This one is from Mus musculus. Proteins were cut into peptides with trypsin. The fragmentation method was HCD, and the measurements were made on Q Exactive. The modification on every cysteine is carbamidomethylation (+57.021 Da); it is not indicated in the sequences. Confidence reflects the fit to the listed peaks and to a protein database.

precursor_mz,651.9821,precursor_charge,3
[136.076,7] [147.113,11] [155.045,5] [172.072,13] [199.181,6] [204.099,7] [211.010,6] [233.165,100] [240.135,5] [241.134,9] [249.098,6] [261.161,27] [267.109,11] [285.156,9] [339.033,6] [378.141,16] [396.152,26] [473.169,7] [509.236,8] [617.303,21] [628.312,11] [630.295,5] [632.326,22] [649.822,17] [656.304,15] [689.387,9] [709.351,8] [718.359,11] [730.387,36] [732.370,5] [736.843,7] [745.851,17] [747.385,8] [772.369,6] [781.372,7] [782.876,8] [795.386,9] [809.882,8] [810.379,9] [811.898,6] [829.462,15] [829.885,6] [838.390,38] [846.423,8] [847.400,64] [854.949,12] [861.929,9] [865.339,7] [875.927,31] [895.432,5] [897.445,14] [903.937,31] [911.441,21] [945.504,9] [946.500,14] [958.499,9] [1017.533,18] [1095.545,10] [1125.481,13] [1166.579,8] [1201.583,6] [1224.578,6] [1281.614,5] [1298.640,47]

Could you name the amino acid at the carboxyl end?
It is glycine (G).

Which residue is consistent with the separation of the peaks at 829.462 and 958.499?
The difference is 129.037, which corresponds to glutamate (E), residue mass 129.043.

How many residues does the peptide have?
It contains 18 residues.

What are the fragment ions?
  204.10 y3
  617.30 y6
  730.39 y7
  829.46 y8
  958.50 y9
  1201.58 y12
  1298.64 y13
  649.82 y13²⁺
  718.36 y14²⁺
  782.88 y15²⁺
  847.40 y16²⁺
  903.94 y17²⁺
  261.16 b2
  656.30 b5
  810.38 b7
  1125.48 b10
  811.90 b14²⁺
  875.93 b15²⁺
  911.44 b16²⁺
  1281.61 y13-NH3
  709.35 y14-H2O²⁺
  838.39 y16-H2O²⁺
  895.43 y17-NH3²⁺
  233.17 a2
  628.31 a5
  249.10 internal-EH-H2O
  267.11 internal-EH
  378.14 internal-EEH-H2O
  396.15 internal-EEH
  509.24 internal-LEEH

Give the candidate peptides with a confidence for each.
FLEEHPGGEEVLREQAGG (prob. 0.99)

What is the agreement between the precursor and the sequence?
The expected m/z is 651.9815, making the error +0.8 ppm.

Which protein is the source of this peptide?
Cytochrome b5 (Cyb5a, P56395), residues 40 to 57.

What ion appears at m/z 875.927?
The signal at m/z 875.927 is annotated b15²⁺: the first 15 residues (FLEEHPGGEEVLREQ), charge 2+.

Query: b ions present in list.
b2, b5, b7, b10, b14, b15 and b16.